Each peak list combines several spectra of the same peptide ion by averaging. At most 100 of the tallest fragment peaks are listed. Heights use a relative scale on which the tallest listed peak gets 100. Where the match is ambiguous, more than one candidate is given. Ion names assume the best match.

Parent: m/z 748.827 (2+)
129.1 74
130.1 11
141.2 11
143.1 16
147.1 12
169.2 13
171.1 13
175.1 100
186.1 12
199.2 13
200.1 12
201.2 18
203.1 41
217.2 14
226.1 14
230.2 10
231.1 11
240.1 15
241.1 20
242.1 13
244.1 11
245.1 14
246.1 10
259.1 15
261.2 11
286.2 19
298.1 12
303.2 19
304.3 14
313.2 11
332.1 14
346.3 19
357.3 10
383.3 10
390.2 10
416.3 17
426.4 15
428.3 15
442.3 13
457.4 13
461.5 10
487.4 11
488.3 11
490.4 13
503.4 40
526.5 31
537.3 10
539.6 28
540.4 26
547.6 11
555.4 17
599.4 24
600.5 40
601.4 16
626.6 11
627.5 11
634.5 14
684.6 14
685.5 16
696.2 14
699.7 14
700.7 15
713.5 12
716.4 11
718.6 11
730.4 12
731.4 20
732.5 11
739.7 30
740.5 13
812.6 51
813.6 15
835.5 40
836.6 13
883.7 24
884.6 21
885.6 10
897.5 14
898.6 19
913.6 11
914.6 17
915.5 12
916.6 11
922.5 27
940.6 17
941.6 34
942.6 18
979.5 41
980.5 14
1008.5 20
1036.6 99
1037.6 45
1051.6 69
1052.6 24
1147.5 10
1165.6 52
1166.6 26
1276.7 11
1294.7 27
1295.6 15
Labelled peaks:
m/z 303.2: y2 +QR
m/z 416.3: y3 +L
m/z 503.4: y4 +S
m/z 634.5: y5 +M
m/z 835.5: y7 +SN
m/z 922.5: y8 +S
m/z 979.5: y9 +G
m/z 1036.6: y10 +G
m/z 1165.6: y11 +E
m/z 1294.7: y12 +E
m/z 713.5: y13++ +M
m/z 203.1: b2 +AM
m/z 332.1: b3 +E
m/z 1147.5: y11-H2O
m/z 175.1: y1 or a2
m/z 490.4: y9++ or a5
m/z 731.4: b8-H2O or y6-NH3
m/z 836.6: y7 isotope
m/z 980.5: y9 isotope
m/z 1037.6: y10 isotope
m/z 1166.6: y11 isotope
m/z 1295.6: y12 isotope
Peptide call: AMEEGGSSNMSLQR, probability 99%
PTMs: none
Calculated mass: 1495.6395 Da
Residues whose order the peaks leave open: S8-N9, Q13-R14

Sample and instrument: Sampled organism(s): Zea mays. Dissociation method: HCD. Expect fragment mass errors of up to 0.5 m/z.